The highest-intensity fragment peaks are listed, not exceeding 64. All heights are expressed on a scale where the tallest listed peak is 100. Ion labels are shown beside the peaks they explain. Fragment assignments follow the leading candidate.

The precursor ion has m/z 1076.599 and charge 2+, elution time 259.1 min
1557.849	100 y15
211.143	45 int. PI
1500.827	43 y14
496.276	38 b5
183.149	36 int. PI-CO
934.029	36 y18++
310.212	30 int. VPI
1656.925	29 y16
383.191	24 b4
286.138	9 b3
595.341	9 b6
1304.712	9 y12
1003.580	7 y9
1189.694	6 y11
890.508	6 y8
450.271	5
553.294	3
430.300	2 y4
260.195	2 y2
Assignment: ADVPIVGPVDSVLSEMLGILK
How sure: very strong
Modifications: none; Molecular formula: C97H166N22O30S; Calculated monoisotopic mass: 2151.1861 Da; Matched intensity: 98%; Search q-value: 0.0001; Protein match: Acetolactate synthase (ilvI, Q88DY8); Position in protein: 316-336; Taxon: Pseudomonas putida

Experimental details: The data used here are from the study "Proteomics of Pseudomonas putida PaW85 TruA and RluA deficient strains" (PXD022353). Source species: Pseudomonas putida KT2440. The proteins underwent trypsin digestion. Which instrument? LTQ Orbitrap XL.